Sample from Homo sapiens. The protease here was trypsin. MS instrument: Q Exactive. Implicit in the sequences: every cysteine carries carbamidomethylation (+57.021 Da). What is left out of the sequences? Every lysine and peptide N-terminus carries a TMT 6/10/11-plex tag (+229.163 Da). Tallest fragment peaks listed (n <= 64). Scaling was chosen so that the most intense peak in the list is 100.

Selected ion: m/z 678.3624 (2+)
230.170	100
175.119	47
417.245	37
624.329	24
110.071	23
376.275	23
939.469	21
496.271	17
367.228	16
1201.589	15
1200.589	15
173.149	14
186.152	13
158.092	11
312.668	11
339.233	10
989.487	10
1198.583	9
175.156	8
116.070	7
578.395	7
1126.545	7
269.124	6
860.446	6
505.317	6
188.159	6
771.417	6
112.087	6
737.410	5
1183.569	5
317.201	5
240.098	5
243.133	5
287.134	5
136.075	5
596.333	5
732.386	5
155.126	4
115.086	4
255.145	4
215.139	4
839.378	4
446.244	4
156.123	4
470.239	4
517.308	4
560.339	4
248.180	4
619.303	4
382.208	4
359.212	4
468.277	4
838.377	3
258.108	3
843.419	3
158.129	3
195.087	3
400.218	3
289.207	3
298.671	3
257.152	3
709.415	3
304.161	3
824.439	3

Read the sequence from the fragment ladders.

Taking the precursor at m/z 678.3624 with its charge of 2+, we get a neutral mass of 1354.710 Da.

The y series goes from the C-terminus, and its starting value is water plus a proton (19.018):
y1 175.119: +156.101 = R
y2 304.161: +129.042 = E
y3 417.245: +113.084 = L/I
y5 619.303: +202.058 = possibly A + M, or D + S
y6 732.386: +113.083 = L/I
y7 860.446: +128.060 = Q
y8 989.487: +129.041 = E
The gap from the last y ion to the whole peptide (MH+) is 366.23, which corresponds to H with the terminal +229.16

b series, read from the N-terminus, beginning at a proton (1.007):
b1 367.228: +366.221 = H with the terminal +229.16
b2 496.271: +129.043 = E
b3 624.329: +128.058 = Q
b4 737.410: +113.081 = L/I
b5 824.439: +87.029 = S
b6 939.469: +115.030 = D
Step from the final b ion to the whole peptide (MH+ - H2O): 398.24 = an open gap

The assignment is HEQISDLER, and calculation gives its mass as 1354.704 Da. Note that the steps do not separate L from I.

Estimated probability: 0.99
Peak annotations:
* 110.071 = imm(H)
* 112.087 = imm(R-NH3)
* 158.092 = y1-NH3
* 175.119 = y1
* 215.139 = int. LE-CO
* 230.170 = tag ion
* 240.098 = int. EQ-H2O
* 243.133 = int. LE
* 258.108 = int. EQ
* 287.134 = y2-NH3
* 304.161 = y2
* 339.233 = a1
* 367.228 = b1
* 400.218 = y3-NH3
* 417.245 = y3
* 468.277 = a2
* 470.239 = b6++
* 496.271 = b2
* 596.333 = a3
* 619.303 = y5
* 624.329 = b3
* 709.415 = a4
* 732.386 = y6
* 737.410 = b4
* 824.439 = b5
* 843.419 = y7-NH3
* 860.446 = y7
* 939.469 = b6
* 989.487 = y8